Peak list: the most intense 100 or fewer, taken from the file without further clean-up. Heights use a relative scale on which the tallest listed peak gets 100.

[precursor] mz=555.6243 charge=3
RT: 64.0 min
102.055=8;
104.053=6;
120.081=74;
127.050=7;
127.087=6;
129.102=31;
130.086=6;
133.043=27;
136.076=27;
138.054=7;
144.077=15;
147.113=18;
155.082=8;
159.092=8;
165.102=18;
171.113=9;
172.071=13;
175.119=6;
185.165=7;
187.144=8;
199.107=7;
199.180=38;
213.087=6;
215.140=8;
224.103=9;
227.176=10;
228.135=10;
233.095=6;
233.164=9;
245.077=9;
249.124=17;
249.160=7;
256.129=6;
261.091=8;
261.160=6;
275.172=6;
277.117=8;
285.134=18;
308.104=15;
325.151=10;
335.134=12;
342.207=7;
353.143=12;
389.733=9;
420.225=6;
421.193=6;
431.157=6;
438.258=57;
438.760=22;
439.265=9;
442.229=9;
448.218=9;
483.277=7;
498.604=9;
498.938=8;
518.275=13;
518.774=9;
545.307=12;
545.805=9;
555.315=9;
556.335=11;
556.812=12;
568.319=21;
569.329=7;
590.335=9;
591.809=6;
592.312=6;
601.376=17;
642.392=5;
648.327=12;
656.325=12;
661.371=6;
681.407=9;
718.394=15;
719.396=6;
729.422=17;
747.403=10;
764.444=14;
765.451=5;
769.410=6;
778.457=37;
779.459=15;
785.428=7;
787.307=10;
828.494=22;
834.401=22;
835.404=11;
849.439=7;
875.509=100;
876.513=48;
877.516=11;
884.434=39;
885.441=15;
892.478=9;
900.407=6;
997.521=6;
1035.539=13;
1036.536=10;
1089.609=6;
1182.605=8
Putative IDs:
1. NGPTLFC(+57.02)PPIGHVQK, very high
Theoretical neutral mass: 1663.8504 Da | Mass error: +0.4 ppm | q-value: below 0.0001
Matched peaks: 875.509 -> y8, 120.081 -> immonium F, 438.258 -> y8^2+, 876.513 -> y8 iso1, 778.457 -> y7, 129.102 -> y1-18, 133.043 -> immonium C(cam), 438.760 -> y8^2+ iso1, 568.319 -> y5, 147.113 -> y1, 779.459 -> y7 iso1, 144.077 -> a2, 518.275 -> y9^2+, 1035.539 -> y9, 172.071 -> b2, 353.143 -> b4-17, 877.516 -> y8 iso2, 747.403 -> y13^2+, 1036.536 -> y9 iso1, 518.774 -> y9^2+ iso1, 439.265 -> y8^2+ iso2, 389.733 -> y7^2+, 498.604 -> y13^3+, 681.407 -> y6, 1182.605 -> y10, 498.938 -> y13^3+ iso1, 591.809 -> y10^2+, 592.312 -> y10^2+ iso1, 130.086 -> y1-17, 275.172 -> y2, 256.129 -> internal-GPT, 421.193 -> internal-LFC(+57.02)
Likely also present: LIDIYSSTAK [z=2] - 227.176 -> b2, 656.325 -> y6, 769.410 -> y7, 884.434 -> y8, 997.521 -> y9

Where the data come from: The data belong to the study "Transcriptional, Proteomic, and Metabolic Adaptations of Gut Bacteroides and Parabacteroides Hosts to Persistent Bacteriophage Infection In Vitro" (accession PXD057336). Digestion enzyme: trypsin. Spectra from Orbitrap Exploris 480, fragmentation method HCD.